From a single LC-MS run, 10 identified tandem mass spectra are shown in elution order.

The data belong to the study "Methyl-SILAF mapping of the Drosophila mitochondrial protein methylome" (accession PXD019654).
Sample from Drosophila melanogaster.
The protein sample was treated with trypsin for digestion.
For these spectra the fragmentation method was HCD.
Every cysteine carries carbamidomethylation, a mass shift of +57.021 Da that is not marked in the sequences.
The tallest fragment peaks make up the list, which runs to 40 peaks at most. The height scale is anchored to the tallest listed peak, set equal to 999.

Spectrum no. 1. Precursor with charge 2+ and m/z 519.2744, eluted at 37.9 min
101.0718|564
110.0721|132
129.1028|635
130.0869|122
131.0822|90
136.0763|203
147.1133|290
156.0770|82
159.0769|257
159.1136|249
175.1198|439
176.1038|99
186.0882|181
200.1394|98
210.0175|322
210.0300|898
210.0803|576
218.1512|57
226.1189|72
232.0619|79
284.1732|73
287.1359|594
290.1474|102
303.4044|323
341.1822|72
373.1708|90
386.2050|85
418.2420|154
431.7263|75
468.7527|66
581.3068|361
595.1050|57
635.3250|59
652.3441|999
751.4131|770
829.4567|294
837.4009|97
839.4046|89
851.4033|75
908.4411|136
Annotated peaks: 101.0718 = imm Q, 131.0822 = a2, 136.0763 = imm Y, 159.0769 = b2, 175.1198 = y1, 186.0882 = int GQ, 287.1359 = b3, 290.1474 = y2, 386.2050 = b4, 418.2420 = y3, 431.7263 = y7-NH3 2+, 468.7527 = y8 2+, 581.3068 = y4, 652.3441 = y5, 751.4131 = y6
Best candidate: TGQVAYKDR
Confidence: 99%
Runners-up: nothing close
Error: +3.9 ppm

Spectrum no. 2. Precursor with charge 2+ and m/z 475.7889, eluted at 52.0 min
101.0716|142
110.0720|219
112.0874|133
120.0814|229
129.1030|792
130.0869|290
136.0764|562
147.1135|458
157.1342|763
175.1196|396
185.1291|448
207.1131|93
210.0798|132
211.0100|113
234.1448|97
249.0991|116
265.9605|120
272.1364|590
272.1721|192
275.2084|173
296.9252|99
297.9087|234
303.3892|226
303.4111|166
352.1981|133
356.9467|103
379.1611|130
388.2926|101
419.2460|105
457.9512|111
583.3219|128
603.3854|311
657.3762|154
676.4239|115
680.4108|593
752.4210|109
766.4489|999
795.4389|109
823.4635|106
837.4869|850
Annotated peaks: 101.0716 = imm Q, 129.1030 = y1-H2O, 130.0869 = y1-NH3, 136.0764 = imm Y, 147.1135 = y1, 157.1342 = a2, 185.1291 = b2, 275.2084 = y2, 379.1611 = int YSQ, 388.2926 = y3, 419.2460 = y7 2+, 603.3854 = y5, 766.4489 = y6, 837.4869 = y7
Best candidate: IAYSQIKK
Confidence: 99%
Runners-up: nothing close
Error: +3.8 ppm

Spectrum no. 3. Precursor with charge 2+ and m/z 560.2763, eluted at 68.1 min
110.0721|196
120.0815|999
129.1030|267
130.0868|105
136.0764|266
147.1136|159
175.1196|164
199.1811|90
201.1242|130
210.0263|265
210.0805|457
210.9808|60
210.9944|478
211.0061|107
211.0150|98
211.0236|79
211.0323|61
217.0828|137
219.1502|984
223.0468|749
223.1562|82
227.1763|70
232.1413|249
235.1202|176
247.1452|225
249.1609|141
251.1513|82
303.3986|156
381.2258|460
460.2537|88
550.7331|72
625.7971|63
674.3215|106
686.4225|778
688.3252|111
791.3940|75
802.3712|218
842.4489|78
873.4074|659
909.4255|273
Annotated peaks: 110.0721 = imm H, 120.0815 = imm F, 129.1030 = y1-H2O, 130.0868 = y1-NH3, 147.1136 = y1, 219.1502 = a2, 235.1202 = int PH, 247.1452 = b2, 381.2258 = y3, 688.3252 = y5, 802.3712 = y6, 873.4074 = y7
Best candidate: FVANCFPHK
Confidence: 99%
Runners-up: nothing close
Error: +4.4 ppm

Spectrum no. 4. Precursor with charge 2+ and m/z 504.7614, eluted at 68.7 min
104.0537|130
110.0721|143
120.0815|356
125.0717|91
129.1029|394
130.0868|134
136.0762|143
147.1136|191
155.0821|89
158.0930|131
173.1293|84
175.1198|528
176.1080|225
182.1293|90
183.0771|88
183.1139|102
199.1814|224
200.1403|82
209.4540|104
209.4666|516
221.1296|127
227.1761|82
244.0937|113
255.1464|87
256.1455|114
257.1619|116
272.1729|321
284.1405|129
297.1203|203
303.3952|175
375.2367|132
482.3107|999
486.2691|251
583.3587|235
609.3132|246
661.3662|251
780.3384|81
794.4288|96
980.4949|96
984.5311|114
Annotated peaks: 155.0821 = a2, 158.0930 = y1-NH3, 175.1198 = y1, 183.0771 = b2, 255.1464 = y2-NH3, 272.1729 = y2, 297.1203 = b3, 482.3107 = y4, 583.3587 = y5
Best candidate: (-17.03)-QANETPLPR
Confidence: 99%
Runners-up: nothing close
Error: +4.6 ppm

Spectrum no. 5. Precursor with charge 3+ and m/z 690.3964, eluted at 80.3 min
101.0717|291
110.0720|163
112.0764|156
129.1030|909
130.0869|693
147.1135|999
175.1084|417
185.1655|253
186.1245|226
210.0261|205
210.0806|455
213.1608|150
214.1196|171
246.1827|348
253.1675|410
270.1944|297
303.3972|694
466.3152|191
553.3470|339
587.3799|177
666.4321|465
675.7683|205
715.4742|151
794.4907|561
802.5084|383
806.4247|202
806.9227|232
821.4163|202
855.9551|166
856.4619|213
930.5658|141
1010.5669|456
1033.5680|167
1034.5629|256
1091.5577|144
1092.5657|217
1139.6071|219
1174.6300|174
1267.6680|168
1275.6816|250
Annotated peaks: 101.0717 = imm Q, 129.1030 = y1-H2O, 130.0869 = y1-NH3, 147.1135 = y1, 185.1655 = int VL-CO, 213.1608 = int VL, 246.1827 = y2, 253.1675 = b2-NH3, 270.1944 = b2, 466.3152 = b4, 553.3470 = b5, 587.3799 = y5, 666.4321 = b6, 715.4742 = y6, 794.4907 = b7, 802.5084 = y7, 806.4247 = b14 2+, 806.9227 = b14 2+ 13C, 855.9551 = b15 2+, 856.4619 = b15 2+ 13C, 930.5658 = y8, 1010.5669 = b9, 1139.6071 = b10, 1174.6300 = y10, 1267.6680 = b11, 1275.6816 = y11
Best candidate: IRPVSLQTDEQSKEVLVK
Confidence: 99%
Runners-up: nothing close
Error: +7.0 ppm

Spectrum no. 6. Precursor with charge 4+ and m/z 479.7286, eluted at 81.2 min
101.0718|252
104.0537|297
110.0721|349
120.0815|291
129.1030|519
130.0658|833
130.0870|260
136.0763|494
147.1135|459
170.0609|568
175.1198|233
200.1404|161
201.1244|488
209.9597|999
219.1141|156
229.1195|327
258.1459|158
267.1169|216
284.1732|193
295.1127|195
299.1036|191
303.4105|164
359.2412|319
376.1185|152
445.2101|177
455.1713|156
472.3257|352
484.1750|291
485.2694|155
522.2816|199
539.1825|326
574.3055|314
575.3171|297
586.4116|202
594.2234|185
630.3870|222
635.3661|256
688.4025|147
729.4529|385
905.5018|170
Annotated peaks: 101.0718 = imm Q, 104.0537 = imm M, 110.0721 = imm H, 129.1030 = y1-H2O, 130.0870 = y1-NH3, 136.0763 = imm Y, 147.1135 = y1, 267.1169 = a2, 284.1732 = y2, 295.1127 = b2, 376.1185 = int MED, 522.2816 = y4, 539.1825 = b4, 574.3055 = y11 2+, 635.3661 = y5, 905.5018 = y8
Best candidate: YMEDMVGGQGNVLTHHK
Confidence: 99%
Runners-up: nothing close
Error: +7.1 ppm

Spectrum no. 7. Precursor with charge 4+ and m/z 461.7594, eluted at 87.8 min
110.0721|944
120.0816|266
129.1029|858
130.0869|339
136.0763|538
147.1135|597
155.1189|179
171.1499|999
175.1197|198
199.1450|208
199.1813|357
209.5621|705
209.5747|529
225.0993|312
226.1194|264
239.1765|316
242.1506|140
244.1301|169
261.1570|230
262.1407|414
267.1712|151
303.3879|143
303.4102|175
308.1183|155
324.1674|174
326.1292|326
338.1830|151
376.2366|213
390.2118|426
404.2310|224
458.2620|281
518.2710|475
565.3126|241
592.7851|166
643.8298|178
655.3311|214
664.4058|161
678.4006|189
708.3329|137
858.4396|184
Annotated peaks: 110.0721 = imm H, 129.1029 = y1-H2O, 130.0869 = y1-NH3, 147.1135 = y1, 244.1301 = y2-NH3, 261.1570 = y2, 324.1674 = b3, 338.1830 = int SHL, 565.3126 = b5, 678.4006 = b6
Best candidate: VSHLQLVLDHQDVVNK
Confidence: 90%
Runners-up: nothing close
Error: +7.2 ppm

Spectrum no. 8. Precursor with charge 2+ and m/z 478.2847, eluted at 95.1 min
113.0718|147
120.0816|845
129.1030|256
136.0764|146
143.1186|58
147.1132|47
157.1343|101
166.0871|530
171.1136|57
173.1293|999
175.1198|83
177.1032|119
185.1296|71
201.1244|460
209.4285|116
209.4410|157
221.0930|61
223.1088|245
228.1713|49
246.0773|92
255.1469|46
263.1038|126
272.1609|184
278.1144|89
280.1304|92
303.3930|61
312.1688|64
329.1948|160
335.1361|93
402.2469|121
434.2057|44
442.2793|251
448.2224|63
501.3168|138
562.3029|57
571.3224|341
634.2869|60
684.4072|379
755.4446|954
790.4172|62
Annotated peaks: 143.1186 = int LG-CO, 157.1343 = int LA-CO, 171.1136 = int LG, 173.1293 = a2, 175.1198 = y1, 185.1296 = int LA, 201.1244 = b2, 255.1469 = y2-NH3, 272.1609 = b3, 312.1688 = y3-NH3, 329.1948 = y3, 442.2793 = y4, 571.3224 = y5, 684.4072 = y6, 755.4446 = y7
Best candidate: SLALELGPR
Confidence: 99%
Runners-up: nothing close
Error: +5.2 ppm

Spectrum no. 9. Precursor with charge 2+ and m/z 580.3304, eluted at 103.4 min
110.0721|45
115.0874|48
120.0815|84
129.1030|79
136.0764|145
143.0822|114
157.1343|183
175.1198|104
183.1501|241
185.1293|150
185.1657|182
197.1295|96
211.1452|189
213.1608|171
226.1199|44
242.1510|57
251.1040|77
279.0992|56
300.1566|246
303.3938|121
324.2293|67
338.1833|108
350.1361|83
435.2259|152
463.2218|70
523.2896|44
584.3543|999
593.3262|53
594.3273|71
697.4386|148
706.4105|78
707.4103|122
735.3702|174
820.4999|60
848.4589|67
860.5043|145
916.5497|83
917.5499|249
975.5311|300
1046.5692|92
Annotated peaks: 136.0764 = imm Y, 157.1343 = a2, 175.1198 = y1, 183.1501 = int IP-CO, 185.1293 = b2, 211.1452 = int IP, 226.1199 = int PQ, 242.1510 = int QL, 251.1040 = int DY-CO, 279.0992 = int DY, 300.1566 = b3, 350.1361 = int ADY, 435.2259 = a4, 463.2218 = b4, 584.3543 = y5, 697.4386 = y6, 860.5043 = y7, 975.5311 = y8, 1046.5692 = y9
Best candidate: LADYIPQLAR
Confidence: 99%
Runners-up: nothing close
Error: +5.6 ppm

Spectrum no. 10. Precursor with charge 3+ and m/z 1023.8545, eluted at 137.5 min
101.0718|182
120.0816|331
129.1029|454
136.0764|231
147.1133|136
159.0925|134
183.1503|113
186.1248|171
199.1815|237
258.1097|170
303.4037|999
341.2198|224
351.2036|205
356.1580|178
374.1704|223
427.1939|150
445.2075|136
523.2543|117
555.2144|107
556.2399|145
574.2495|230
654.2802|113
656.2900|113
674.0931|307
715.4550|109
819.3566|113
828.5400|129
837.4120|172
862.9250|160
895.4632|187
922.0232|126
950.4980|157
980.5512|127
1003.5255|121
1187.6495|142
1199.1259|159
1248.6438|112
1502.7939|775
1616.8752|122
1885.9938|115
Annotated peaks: 120.0816 = imm F, 129.1029 = y1-H2O, 136.0764 = imm Y, 147.1133 = y1, 186.1248 = int GK, 351.2036 = y3, 356.1580 = b4-H2O, 374.1704 = b4, 427.1939 = b5-H2O, 445.2075 = b5, 523.2543 = y5, 555.2144 = int YFED, 556.2399 = b6-H2O, 574.2495 = b6, 656.2900 = b7-NH3, 819.3566 = b8-NH3, 837.4120 = y8, 922.0232 = y17 2+, 950.4980 = y9, 1199.1259 = y21 2+, 1502.7939 = y14
Best candidate: ASNTAEVYFEDVKIPIENVLGKEGDGFK
Confidence: 90%
Runners-up: nothing close
Error: +2.4 ppm